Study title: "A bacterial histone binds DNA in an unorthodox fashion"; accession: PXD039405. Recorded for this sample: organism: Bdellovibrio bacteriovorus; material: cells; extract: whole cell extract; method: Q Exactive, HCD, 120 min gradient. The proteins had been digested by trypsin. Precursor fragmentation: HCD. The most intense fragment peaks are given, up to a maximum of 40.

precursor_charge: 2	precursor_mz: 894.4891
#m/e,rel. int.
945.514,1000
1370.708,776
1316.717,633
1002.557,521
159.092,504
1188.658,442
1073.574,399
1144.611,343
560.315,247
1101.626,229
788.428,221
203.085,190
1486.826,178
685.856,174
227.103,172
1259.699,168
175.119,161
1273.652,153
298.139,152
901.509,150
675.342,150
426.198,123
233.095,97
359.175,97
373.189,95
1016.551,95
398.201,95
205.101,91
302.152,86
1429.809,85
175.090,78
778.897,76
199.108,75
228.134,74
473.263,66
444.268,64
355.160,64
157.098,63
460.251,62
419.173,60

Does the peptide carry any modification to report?
No reportable modification.

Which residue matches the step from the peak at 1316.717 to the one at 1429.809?
The match is leucine or isoleucine (L/I): gap 113.092, residue mass 113.084.

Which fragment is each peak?
175.119: y1, 560.315: y5, 675.342: y6, 788.428: y7, 901.509: y8, 1002.557: y9, 1101.626: y10, 1188.658: y11, 1259.699: y12, 1316.717: y13, 1429.809: y14, 1486.826: y15, 203.085: b2, 302.152: b3, 359.175: b4, 175.090: a2, 157.098: internal VG, 228.134: internal AVG

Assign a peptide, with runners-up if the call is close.
MAVGLGASVTILDVNTAR
Estimated probability: 99%
Probably mixed in: TMWPEAGAPGAFIAVDR, charge 2, m/z 894.94; its peaks: 233.095: b2, 419.173: b3, 460.251: y4, 945.514: y9, 1016.551: y10, 1073.574: y11, 1144.611: y12, 1273.652: y13, 1370.708: y14